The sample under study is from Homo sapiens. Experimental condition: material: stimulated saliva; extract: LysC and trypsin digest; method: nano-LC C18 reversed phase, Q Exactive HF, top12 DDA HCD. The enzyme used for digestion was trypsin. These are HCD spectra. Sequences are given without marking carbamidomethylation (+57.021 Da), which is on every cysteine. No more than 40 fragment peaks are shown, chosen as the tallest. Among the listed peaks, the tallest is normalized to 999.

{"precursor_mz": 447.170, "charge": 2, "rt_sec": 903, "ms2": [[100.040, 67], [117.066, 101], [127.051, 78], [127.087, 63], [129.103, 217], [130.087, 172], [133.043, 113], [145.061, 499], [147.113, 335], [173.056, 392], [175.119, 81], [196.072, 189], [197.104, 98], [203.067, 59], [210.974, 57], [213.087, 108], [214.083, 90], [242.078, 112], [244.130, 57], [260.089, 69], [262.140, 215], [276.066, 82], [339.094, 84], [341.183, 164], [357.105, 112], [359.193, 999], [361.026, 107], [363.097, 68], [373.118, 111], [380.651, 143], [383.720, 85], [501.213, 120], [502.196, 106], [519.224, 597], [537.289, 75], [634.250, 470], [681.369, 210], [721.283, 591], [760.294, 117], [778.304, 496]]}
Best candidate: N(deam)GSDCPDK
P(correct): 99%
Modified residues: deamidation on N1; Formula: C33H52N10O17S; Calculated mass: 892.3233 Da; Backbone bonds with an ion: 7 of 7; Protein's organism: Homo sapiens; Observed mass: 892.325 Da; Stretches of unproven order: none
Ions assigned: 359.193 y3; 519.224 y4; 721.283 y6; 145.061 a2; 778.304 y7; 634.250 y5; 173.056 b2; 147.113 y1; 129.103 y1-H2O; 262.140 y2; 130.087 y1-NH3; 341.183 y3-H2O; 380.651 y7-H2O++; 501.213 y4-H2O; 760.294 y7-H2O; 133.043 Imm-C(cam); 242.078 b3-H2O; 357.105 b4-H2O; 373.118 int DCP; 213.087 int PD; 502.196 y4-NH3; 276.066 int DC; 260.089 b3; 363.097 int SDC; 203.067 int SD; 244.130 y2-H2O